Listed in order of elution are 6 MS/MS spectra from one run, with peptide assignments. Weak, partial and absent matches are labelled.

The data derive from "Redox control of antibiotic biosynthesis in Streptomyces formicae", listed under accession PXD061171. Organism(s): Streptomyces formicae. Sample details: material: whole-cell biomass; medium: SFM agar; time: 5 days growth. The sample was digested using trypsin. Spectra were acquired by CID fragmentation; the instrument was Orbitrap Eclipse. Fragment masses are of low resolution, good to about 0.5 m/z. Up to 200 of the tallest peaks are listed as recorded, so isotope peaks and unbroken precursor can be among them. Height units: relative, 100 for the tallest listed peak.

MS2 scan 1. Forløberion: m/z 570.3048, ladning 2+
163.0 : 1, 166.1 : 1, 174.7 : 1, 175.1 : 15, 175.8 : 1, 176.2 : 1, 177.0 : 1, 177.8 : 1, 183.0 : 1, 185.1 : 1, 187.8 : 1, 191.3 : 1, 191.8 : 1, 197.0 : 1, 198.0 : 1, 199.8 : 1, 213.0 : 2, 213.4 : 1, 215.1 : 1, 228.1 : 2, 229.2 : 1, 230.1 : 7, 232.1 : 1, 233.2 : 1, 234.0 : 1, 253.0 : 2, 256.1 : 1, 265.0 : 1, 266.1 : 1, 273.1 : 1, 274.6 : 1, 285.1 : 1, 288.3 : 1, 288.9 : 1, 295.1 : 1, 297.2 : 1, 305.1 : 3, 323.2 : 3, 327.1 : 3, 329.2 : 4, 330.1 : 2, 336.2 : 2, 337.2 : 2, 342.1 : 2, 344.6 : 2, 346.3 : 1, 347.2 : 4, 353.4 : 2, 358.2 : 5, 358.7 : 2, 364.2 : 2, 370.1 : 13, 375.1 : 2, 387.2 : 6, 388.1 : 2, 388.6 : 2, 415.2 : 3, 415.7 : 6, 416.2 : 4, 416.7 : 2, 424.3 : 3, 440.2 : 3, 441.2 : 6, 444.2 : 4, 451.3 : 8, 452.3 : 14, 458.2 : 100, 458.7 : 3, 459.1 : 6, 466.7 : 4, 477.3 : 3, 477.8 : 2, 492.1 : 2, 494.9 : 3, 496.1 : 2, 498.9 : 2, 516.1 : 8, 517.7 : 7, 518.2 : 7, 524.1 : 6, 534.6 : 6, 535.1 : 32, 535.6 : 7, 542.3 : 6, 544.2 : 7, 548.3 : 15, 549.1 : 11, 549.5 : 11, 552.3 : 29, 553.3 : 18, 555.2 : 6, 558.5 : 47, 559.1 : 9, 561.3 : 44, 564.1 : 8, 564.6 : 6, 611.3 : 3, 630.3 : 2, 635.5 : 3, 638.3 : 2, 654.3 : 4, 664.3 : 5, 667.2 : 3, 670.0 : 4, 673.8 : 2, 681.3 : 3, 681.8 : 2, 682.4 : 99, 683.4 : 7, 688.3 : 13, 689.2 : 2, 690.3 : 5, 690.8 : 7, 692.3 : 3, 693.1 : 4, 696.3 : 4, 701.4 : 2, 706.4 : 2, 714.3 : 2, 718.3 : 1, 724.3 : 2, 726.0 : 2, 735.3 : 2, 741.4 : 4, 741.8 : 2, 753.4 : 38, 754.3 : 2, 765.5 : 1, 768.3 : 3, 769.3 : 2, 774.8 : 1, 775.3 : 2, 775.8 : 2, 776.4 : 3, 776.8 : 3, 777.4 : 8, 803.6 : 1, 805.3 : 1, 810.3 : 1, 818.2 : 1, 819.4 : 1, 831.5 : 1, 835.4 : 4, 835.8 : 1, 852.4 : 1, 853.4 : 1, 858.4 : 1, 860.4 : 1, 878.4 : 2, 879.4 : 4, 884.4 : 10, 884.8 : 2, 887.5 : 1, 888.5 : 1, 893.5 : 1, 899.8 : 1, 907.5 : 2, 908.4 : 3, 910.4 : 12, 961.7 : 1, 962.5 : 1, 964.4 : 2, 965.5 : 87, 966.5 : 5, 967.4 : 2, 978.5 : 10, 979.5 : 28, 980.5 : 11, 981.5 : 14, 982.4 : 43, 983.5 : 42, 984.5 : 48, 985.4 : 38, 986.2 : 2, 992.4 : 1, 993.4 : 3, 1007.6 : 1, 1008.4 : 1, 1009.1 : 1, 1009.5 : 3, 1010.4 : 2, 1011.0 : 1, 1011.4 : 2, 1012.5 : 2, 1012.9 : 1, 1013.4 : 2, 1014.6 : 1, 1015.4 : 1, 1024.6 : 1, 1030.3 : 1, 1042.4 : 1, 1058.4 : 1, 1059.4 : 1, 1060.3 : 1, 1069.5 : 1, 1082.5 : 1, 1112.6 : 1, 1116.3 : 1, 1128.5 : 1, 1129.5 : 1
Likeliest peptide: (+304.21)-FTEAPDR (tentative)
Explained peaks:
ion	m/z
y1	175.1
y3-17	370.1
y3	387.2
y3 iso1	388.1
a1	424.3
y4-18	440.2
y4-17	441.2
b1	452.3
y4	458.2
b2	553.3
parent-18^2	561.3
a3	654.3
b3-18	664.3
b3	682.4
b3 iso1	683.4
y6	688.3
y6 iso1	689.2
b4-18	735.3
b4	753.4
b4 iso1	754.3
b6	965.5
b6 iso1	966.5

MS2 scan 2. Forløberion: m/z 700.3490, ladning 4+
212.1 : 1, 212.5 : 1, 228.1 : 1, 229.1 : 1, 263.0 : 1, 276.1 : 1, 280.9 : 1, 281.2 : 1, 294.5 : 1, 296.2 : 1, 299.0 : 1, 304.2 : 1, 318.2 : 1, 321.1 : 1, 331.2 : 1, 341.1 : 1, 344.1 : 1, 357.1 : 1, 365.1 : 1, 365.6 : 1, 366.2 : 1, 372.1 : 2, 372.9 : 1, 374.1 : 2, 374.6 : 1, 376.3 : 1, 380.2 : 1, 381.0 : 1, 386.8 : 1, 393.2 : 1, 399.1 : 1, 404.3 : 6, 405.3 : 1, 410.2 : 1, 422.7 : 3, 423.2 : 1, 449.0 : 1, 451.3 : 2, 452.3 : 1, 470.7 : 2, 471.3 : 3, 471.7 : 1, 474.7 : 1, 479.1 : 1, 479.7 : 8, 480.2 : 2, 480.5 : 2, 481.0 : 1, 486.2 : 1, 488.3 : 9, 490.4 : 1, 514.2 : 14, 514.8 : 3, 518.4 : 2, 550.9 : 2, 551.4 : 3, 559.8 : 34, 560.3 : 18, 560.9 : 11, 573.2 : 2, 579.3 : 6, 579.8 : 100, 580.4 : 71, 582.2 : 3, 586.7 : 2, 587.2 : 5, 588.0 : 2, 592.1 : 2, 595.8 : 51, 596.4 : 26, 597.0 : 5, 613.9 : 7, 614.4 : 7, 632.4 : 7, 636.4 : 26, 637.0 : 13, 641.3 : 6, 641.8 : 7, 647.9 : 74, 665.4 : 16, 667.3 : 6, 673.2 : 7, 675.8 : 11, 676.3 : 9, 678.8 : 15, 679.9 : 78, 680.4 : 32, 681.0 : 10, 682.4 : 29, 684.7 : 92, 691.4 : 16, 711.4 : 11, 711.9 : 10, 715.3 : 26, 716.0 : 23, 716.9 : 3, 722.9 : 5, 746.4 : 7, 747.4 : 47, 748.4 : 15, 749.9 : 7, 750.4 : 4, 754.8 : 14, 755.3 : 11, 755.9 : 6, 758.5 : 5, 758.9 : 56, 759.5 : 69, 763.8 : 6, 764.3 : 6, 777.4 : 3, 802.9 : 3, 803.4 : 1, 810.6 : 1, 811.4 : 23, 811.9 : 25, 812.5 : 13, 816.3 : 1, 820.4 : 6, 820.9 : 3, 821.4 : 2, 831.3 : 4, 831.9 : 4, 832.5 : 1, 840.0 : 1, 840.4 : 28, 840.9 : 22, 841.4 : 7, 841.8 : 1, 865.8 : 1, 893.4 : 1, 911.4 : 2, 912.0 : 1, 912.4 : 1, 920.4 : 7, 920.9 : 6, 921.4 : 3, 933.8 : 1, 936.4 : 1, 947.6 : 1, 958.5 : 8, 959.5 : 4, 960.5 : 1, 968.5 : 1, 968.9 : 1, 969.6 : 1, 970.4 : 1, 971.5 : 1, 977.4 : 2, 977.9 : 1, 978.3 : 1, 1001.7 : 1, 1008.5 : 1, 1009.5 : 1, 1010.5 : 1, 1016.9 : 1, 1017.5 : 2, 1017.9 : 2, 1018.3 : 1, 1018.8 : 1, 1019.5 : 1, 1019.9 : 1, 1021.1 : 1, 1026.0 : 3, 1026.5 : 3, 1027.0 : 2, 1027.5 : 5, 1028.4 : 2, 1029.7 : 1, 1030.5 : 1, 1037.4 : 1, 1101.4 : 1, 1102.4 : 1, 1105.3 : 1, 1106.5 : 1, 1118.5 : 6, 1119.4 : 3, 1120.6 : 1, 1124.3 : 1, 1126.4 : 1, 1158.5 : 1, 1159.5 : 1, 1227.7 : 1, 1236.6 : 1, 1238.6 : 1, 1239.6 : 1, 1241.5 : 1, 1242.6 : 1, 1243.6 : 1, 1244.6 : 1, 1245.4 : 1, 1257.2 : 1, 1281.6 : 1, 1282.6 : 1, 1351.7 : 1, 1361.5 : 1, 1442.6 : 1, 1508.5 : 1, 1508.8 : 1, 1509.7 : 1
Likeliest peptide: no reliable match

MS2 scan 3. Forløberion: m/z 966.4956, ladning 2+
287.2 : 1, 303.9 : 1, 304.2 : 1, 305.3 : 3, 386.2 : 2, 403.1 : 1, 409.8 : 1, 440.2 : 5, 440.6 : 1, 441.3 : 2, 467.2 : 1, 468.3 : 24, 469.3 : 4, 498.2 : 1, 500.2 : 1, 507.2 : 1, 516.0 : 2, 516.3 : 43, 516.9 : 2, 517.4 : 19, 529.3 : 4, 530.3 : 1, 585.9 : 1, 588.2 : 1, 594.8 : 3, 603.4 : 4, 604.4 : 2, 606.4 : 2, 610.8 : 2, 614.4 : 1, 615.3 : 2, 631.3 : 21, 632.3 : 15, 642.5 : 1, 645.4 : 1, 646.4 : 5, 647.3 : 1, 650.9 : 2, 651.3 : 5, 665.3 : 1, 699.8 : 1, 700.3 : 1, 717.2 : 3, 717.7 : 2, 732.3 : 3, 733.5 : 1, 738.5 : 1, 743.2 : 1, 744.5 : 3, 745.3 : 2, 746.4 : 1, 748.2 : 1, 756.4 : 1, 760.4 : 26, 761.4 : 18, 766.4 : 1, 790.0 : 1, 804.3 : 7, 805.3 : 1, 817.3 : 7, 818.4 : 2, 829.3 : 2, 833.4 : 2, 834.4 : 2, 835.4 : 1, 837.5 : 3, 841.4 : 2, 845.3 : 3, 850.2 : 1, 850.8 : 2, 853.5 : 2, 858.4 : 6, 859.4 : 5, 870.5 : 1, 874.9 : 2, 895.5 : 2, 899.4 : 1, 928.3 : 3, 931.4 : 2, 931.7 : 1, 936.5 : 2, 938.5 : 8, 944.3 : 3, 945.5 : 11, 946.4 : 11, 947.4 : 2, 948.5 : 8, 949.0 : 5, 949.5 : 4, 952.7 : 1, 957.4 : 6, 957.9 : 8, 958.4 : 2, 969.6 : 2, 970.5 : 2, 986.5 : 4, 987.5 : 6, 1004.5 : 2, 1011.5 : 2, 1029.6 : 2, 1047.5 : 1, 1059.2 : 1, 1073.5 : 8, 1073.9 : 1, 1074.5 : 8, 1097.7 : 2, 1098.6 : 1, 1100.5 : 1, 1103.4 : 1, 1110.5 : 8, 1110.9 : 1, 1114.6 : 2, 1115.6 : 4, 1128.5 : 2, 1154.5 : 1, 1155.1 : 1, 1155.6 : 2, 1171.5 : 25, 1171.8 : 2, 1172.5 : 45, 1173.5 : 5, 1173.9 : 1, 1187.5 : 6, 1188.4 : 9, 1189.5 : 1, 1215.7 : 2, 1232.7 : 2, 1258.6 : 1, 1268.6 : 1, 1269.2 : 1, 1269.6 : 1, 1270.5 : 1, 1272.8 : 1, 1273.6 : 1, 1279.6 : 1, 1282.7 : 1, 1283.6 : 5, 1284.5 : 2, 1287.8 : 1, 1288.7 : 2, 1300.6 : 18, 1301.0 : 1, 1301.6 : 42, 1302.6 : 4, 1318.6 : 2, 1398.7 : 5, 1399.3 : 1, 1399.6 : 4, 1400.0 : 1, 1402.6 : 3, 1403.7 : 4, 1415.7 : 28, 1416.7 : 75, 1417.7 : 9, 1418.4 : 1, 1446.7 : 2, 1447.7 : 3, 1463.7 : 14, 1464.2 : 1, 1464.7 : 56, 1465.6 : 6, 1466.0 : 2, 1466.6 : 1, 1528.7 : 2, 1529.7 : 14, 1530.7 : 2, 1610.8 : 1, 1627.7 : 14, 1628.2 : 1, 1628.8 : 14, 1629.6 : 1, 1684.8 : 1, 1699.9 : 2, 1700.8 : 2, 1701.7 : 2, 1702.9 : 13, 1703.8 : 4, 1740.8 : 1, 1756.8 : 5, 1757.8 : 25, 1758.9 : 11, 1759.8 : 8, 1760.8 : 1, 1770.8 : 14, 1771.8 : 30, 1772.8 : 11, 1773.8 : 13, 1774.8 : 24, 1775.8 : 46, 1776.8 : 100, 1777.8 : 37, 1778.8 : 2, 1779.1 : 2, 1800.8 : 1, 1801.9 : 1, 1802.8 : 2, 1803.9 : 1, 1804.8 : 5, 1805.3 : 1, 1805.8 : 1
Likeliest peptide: no confident match

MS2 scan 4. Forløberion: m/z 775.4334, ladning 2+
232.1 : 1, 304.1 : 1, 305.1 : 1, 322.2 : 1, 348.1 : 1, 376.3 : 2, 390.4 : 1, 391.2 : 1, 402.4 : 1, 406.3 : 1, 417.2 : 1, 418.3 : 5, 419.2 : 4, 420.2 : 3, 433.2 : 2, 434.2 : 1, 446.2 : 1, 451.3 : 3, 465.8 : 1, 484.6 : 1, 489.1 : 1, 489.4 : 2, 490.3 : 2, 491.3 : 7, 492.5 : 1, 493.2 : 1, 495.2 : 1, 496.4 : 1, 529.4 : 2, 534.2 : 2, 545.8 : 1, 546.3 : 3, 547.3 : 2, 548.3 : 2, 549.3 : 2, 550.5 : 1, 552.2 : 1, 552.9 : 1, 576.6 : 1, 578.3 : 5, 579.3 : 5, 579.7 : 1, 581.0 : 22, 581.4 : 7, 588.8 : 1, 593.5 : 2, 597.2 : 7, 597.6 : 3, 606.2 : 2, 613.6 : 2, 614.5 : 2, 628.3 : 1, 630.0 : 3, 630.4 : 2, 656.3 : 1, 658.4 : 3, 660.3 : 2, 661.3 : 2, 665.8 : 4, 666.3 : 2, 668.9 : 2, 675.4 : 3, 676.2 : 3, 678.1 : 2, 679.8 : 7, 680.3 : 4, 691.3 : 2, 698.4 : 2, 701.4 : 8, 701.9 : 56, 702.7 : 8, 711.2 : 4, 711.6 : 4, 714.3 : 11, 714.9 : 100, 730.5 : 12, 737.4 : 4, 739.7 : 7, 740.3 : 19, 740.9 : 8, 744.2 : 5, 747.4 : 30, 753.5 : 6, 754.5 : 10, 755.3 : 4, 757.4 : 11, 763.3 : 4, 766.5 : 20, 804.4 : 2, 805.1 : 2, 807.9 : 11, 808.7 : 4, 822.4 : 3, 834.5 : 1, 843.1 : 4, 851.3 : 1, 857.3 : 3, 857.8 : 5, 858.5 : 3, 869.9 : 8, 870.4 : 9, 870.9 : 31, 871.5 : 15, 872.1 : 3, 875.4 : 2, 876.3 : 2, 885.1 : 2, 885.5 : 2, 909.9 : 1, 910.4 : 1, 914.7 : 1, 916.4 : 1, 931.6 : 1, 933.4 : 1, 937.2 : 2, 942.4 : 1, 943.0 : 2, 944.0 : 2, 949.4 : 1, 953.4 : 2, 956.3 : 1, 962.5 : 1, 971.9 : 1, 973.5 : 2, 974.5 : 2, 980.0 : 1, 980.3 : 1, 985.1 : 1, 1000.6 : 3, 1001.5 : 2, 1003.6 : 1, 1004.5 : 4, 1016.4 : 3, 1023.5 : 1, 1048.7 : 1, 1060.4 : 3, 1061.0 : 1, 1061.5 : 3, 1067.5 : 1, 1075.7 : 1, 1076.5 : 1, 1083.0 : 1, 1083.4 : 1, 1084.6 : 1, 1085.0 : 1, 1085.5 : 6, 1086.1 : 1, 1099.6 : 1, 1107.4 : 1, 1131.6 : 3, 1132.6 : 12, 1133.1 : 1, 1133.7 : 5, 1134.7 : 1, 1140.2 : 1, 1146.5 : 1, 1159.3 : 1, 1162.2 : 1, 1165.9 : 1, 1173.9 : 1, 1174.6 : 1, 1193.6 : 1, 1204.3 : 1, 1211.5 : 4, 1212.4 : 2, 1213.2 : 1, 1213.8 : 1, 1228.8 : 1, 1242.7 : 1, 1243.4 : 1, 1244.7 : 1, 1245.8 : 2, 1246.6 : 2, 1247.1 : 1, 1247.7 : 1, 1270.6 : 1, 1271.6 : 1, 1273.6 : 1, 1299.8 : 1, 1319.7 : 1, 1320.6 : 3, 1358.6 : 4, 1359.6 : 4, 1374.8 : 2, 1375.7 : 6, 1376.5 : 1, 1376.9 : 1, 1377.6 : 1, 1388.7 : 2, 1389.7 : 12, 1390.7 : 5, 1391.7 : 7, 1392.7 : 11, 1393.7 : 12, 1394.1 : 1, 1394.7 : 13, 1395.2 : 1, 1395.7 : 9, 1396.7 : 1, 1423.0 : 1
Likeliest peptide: no peptide assigned

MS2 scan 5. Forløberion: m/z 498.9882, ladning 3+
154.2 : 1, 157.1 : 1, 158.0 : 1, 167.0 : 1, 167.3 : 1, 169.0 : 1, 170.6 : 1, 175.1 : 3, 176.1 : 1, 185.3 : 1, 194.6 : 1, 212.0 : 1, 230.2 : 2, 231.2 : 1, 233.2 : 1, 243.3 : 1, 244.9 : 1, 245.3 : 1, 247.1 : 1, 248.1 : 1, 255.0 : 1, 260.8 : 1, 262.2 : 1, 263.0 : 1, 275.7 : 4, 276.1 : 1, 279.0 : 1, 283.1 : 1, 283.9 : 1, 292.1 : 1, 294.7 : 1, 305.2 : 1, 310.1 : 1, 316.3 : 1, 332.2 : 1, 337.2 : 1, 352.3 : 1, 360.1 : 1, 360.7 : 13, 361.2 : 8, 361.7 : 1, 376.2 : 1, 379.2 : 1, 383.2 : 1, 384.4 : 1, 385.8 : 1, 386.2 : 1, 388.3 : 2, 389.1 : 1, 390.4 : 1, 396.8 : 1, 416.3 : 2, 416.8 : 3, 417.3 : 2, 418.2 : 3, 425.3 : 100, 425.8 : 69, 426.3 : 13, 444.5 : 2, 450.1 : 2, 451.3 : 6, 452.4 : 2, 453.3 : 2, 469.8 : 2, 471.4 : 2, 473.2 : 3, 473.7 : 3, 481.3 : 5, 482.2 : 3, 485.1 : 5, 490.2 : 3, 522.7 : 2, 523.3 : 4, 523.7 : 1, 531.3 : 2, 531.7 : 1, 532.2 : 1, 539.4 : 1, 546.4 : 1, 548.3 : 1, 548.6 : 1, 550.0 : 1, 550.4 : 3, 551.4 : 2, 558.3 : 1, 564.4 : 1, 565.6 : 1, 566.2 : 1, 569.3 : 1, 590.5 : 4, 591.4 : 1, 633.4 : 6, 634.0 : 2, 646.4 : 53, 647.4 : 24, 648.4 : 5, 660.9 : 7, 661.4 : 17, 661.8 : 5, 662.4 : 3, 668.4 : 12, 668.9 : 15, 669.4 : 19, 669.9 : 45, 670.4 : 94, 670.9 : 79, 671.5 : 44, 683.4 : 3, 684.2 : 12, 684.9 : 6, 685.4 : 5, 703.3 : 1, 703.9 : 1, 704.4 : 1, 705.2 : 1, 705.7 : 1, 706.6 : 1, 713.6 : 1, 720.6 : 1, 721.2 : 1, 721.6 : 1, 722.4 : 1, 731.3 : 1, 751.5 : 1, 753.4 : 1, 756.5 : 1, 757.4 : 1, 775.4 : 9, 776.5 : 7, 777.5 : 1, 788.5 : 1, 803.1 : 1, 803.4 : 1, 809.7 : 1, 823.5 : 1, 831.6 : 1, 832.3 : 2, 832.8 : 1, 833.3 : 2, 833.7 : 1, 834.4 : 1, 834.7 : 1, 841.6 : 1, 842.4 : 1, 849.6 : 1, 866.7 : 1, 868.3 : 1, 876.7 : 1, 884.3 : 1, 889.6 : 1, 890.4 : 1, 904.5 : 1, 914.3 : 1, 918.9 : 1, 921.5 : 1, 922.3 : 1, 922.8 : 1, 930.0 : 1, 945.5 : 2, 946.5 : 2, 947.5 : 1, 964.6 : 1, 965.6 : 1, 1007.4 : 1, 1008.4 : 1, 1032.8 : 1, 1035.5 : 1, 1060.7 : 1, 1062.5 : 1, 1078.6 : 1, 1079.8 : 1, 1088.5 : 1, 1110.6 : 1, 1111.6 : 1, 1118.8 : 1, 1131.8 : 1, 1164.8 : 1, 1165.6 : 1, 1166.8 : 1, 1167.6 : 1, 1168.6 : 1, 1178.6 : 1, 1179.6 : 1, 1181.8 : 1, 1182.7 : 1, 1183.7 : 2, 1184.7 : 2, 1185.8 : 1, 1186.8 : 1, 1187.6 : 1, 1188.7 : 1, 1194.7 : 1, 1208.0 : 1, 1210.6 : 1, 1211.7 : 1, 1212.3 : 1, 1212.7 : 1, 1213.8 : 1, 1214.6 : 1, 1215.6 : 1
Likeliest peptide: (+304.21)-LLDELK(+304.21)R (fair)
Explained peaks:
ion	m/z
y1	175.1
y3^2	360.7
b1	418.2
y4^2	425.3
y2-17	590.5
y2-17 iso1	591.4
b3	646.4
b3 iso1	647.4
b6^2	661.4
b4	775.4

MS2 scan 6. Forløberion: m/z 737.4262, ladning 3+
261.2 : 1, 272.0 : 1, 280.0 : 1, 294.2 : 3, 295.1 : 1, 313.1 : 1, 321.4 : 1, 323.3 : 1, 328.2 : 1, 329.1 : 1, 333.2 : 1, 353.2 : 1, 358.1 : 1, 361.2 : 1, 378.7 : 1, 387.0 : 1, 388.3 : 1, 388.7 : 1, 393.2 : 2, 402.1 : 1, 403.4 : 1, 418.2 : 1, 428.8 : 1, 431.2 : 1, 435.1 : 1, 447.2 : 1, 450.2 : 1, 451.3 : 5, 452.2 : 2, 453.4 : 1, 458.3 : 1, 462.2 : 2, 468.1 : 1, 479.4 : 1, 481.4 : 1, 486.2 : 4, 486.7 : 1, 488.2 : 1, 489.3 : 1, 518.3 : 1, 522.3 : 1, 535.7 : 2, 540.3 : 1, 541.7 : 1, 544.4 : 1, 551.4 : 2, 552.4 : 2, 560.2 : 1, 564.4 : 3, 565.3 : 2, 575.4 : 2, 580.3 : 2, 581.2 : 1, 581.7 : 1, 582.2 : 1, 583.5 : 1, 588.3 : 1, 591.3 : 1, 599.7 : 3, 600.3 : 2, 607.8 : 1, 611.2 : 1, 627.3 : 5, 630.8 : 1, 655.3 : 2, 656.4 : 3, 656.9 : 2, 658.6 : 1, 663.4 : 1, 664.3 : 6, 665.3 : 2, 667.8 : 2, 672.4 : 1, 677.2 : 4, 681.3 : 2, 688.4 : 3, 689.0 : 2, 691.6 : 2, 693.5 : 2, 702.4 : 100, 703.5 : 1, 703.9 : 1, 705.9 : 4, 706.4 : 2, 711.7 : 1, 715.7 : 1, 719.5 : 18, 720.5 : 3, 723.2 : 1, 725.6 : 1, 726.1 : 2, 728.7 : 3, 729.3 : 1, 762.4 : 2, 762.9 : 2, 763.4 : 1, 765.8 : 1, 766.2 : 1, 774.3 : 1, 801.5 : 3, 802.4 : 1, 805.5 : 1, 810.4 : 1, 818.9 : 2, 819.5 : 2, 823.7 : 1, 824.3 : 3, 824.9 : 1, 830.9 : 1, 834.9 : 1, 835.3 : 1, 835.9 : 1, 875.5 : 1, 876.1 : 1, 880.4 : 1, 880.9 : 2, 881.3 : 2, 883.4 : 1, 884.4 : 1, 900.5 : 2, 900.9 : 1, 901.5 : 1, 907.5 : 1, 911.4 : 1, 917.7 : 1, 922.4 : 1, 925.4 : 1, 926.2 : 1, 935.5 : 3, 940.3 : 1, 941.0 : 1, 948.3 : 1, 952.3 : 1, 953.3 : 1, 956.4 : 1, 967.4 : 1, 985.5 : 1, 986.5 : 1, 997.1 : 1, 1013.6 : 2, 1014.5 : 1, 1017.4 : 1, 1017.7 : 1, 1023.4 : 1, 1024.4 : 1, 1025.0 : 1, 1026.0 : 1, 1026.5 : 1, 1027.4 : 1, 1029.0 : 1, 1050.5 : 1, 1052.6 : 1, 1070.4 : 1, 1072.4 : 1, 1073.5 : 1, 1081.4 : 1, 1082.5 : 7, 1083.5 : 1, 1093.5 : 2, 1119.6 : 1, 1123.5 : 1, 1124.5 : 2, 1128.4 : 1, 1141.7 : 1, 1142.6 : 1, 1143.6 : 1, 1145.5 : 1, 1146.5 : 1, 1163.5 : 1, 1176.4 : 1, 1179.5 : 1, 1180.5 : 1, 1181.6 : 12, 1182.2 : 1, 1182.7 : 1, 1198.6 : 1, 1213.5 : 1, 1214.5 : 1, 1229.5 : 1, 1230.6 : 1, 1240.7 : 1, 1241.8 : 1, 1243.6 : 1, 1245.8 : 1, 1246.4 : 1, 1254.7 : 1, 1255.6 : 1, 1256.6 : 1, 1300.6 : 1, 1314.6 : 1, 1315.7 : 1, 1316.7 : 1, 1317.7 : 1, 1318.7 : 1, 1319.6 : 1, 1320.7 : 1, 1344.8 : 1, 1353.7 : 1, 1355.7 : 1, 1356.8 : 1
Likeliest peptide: not identified